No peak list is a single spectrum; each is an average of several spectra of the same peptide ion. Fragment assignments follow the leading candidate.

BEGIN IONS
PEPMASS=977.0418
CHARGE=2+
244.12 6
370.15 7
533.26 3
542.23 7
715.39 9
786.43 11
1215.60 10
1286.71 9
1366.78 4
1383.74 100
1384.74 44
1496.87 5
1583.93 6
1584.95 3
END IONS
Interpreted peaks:
y6	715.39
y7	786.43
y11	1215.60
y12	1286.71
y13	1383.74
y14	1496.87
y15	1583.93
b4	370.15
y13-NH3	1366.78
a6	542.23
y13 isotope	1384.74
y15 isotope	1584.95
Candidate: LAGQSLPASDQVASIQVLR (prob. 90%)
Mods: none; Formula: C84H145N25O28; Monoisotopic mass: 1952.0691 Da; Intensity explained: 96%; Bonds covered: 7 of 18; Residues the ladder does not order: L1-Q4, S9-V12, S14-R19

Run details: Species of origin: Zea mays. Note that fragmentation was by HCD. Low-resolution MS/MS; allow 0.5 m/z on fragment masses.